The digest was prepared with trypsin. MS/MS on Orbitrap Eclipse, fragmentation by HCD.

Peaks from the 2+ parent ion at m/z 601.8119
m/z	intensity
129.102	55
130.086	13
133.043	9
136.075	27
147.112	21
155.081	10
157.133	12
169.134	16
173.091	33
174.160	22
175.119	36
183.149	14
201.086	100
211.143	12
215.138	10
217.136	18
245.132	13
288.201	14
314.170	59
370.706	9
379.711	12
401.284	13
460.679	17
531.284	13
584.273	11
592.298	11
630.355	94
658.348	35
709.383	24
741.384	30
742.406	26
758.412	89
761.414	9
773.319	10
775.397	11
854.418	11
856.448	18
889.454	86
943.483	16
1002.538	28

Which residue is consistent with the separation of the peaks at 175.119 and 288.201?
A difference of 113.082 is observed; it matches leucine or isoleucine (L/I), residue mass 113.084.

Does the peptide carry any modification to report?
The answer is no.

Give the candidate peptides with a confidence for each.
AELMQGGDLLR [secure, 99%]

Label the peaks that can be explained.
b2 at 201.086, y6 at 630.355, y7 at 758.412, y8 at 889.454, b3 at 314.170, y1 at 175.119, a2 at 173.091, y7-NH3 at 741.384, y9 at 1002.538, int(LM-CO) at 217.136, y2 at 288.201, int(LM) at 245.132, y3 at 401.284, y7²⁺ at 379.711, y7-H2O²⁺ at 370.706

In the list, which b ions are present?
b2 and b3.

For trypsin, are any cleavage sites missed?
None.

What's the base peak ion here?
It is b2 at m/z 201.086: the first 2 residues (AE), charge 1+.

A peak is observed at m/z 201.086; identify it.
Ion: b2. m/z: 201.086. Corresponds to the first 2 residues (AE), charge 1+.